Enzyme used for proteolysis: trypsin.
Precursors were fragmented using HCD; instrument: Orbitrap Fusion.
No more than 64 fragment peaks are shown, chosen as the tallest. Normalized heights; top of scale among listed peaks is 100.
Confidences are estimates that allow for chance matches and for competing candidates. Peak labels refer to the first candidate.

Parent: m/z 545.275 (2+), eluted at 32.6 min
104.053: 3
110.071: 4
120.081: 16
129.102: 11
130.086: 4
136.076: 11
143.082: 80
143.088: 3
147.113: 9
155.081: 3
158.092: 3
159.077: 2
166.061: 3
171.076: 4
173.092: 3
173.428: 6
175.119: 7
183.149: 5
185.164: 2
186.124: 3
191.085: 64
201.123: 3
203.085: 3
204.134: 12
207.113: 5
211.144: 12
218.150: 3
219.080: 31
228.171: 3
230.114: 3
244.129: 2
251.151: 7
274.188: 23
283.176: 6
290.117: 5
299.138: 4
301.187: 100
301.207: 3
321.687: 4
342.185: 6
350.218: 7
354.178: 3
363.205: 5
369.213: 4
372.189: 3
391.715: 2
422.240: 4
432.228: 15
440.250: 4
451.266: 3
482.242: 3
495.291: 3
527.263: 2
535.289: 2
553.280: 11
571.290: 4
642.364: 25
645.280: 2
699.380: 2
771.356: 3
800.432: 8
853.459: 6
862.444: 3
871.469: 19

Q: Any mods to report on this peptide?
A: Modifications to report: none.

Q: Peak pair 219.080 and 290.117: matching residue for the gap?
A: Difference 71.037, in line with alanine (A) (residue mass 71.037).

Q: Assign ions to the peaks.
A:
- y1, 147.113
- y2, 204.134
- y3, 301.187
- y4, 432.228
- y6, 642.364
- y6^2, 321.687
- y8, 800.432
- y9, 871.469
- b2, 219.080
- b3, 290.117
- y1-H2O, 129.102
- y1-NH3, 130.086
- y2-H2O, 186.124
- y3-H2O, 283.176
- y7-H2O^2, 363.205
- y8-H2O^2, 391.715
- y9-H2O, 853.459
- b8-H2O, 771.356
- a2, 191.085
- internal PG, 155.081
- internal GT, 159.077
- internal PL-CO, 183.149
- internal MA, 203.085
- internal PL, 211.144
- internal AGT, 230.114
- internal PLM, 342.185
- internal GTPL, 369.213
- immonium M, 104.053

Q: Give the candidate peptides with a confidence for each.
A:
#1 SMAGTPLMPGK: confident, 99%

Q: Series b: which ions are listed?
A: b2 and b3.

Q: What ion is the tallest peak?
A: The m/z 301.187 peak is y3, meaning the last 3 residues (PGK), charge 1+.